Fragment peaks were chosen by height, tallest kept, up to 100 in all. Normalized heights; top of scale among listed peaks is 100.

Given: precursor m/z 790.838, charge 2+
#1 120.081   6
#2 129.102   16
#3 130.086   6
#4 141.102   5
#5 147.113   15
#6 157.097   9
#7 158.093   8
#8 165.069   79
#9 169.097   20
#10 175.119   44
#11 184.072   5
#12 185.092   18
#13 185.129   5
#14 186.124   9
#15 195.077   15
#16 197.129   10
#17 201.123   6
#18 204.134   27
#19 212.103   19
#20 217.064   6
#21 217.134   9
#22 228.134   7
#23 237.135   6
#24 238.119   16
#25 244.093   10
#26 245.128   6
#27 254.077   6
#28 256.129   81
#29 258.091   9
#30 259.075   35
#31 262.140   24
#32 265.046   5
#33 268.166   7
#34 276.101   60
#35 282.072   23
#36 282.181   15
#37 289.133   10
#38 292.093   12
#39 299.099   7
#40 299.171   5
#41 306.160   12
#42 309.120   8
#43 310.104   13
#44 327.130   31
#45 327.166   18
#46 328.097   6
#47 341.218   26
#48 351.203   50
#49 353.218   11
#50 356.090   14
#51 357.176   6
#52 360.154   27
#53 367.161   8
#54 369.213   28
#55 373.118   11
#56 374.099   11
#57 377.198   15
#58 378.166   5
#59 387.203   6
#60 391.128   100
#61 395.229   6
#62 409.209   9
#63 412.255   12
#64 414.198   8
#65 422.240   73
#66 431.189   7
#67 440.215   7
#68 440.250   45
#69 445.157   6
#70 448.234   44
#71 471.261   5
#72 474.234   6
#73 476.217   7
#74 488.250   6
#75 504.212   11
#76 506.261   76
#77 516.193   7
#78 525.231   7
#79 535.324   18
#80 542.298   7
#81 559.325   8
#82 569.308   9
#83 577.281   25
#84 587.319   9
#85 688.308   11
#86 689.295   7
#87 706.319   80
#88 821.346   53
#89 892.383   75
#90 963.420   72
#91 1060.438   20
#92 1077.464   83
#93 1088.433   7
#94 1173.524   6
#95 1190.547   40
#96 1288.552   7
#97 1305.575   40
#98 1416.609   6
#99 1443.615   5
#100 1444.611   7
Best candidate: M[+15.9949]QDLNAADEEAAMR
Probability: 99%
Theoretical neutral mass: 1579.6607 Da; From protein: Large ribosomal subunit protein uL11 (rplK, P0A0F1); Location: 113-126; Protein's organism: Staphylococcus aureus; Neutral mass: 1579.661 Da
Fragment ions:
y1-NH3 158.093
y1 175.119
b2-CH4SO 212.103
int(LN) 228.134
int(QD) 244.093
b2-H2O 258.091
b2-NH3 259.075
b2 276.101
y2-NH3 289.133
int(LNA) 299.171
y2 306.160
b3-CH4SO 327.130
int(QDL) 357.176
b3-H2O 373.118
b3-NH3 374.099
y3 377.198
b3 391.128
int(DLNA) 414.198
b4-CH4SO 440.215
int(ADEE) 445.157
y4 448.234
a4 476.217
b4 504.212
y5 577.281
y6-H2O 688.308
b6 689.295
y6 706.319
y7 821.346
y8 892.383
y9 963.420
y10-NH3 1060.438
y10 1077.464
y11-NH3 1173.524
y11 1190.547
y12-NH3 1288.552
y12 1305.575
y13-NH3 1416.609

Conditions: organism=Staphylococcus aureus. The sample: strain: SA191REV (sequence type 239); material: cells; medium: LB. Enzymatic digestion was performed using trypsin. Spectrometer: Q Exactive HF.